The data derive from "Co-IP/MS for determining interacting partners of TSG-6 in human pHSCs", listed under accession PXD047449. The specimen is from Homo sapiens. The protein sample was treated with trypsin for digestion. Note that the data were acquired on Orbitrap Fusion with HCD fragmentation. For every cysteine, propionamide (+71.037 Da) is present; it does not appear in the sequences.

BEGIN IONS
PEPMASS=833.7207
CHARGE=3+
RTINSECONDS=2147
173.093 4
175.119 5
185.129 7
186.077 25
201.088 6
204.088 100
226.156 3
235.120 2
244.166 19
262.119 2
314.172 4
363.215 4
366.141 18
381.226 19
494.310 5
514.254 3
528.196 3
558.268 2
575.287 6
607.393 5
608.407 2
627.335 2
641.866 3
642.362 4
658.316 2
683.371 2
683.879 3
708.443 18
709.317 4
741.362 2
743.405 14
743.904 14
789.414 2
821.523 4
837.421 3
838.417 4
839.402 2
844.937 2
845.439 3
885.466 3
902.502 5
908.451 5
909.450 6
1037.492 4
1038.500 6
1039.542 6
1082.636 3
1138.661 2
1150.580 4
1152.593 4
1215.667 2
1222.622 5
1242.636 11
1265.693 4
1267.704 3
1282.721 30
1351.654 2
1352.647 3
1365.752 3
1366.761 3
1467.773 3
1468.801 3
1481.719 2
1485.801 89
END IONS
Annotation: 204.088 is oxonium HexNAc, 1485.801 is Y1, 1282.721 is Y0, 186.077 is oxonium HexNAc-H2O, 244.166 is y2, 381.226 is y3, 708.443 is y6, 366.141 is oxonium HexHexNAc, 743.904 is Y1²⁺+i, 743.405 is Y1²⁺, 201.088 is b2, 575.287 is b5, 902.502 is b8, 494.310 is y4, 607.393 is y5, 363.215 is y3-H2O, 642.362 is Y0²⁺+i, 173.093 is a2, 821.523 is y7, 885.466 is b8-NH3, 528.196 is oxonium Hex2HexNAc, 641.866 is Y0²⁺, 226.156 is y2-H2O, 845.439 is Y2²⁺+i, 1082.636 is y9, 262.119 is internal-FN, 235.120 is internal-HP, 844.937 is Y2²⁺, 789.414 is b7, 658.316 is b6-H2O
Shortlist:
* AEFN[Glycan:HexNAc2Hex5]ITLIHPK 90%
PTMs: an N-glycan of composition HexNAc2Hex5 on N4
Precursor error: +3.7 ppm
Share of listed intensity explained: 77%
Backbone bonds with an ion: 7 of 10
Precursor neutral mass: 2498.140 Da
Residues the ladder does not order: A1-E2, F3-N4, P10-K11